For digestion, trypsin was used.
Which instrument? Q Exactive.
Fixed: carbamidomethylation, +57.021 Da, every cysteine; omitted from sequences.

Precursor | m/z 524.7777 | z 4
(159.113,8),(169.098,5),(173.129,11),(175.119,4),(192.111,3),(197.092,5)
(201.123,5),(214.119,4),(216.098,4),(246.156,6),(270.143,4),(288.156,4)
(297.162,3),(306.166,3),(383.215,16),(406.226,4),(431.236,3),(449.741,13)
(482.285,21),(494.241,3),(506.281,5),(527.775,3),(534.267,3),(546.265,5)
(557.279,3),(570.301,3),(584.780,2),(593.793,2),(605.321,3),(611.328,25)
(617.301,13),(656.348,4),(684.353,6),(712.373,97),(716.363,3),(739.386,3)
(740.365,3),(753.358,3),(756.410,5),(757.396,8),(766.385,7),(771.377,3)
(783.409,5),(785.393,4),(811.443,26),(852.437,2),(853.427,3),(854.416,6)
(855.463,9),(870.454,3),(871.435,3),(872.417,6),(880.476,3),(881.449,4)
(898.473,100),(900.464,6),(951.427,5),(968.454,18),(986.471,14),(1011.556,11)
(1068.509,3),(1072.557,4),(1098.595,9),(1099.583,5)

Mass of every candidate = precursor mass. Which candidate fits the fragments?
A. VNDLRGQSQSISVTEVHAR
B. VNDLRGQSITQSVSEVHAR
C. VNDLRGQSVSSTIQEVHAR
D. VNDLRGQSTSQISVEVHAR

Answer: A, VNDLRGQSQSISVTEVHAR. Tally of matched b and y ions: 18 for A, 11 for B, 11 for C and 11 for D.

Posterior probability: 99%
Peak assignments:
mz,ion
175.119,y1
246.156,y2
383.215,y3
192.111,y3^2
482.285,y4
611.328,y5
306.166,y5^2
712.373,y6
811.443,y7
406.226,y7^2
898.473,y8
449.741,y8^2
1011.556,y9
506.281,y9^2
1098.595,y10
214.119,b2
783.409,b7
870.454,b8
297.162,y5-18^2
881.449,y8-17
605.321,y11-17^2
197.092,b2-17
766.385,b7-17
852.437,b8-18
853.427,b8-17
1068.509,b10-17
534.267,b10-18^2
684.353,b13-17^2
173.129,SI-28 internal
201.123,SI internal
216.098,QS internal
270.143,SIS-18 internal
288.156,SIS internal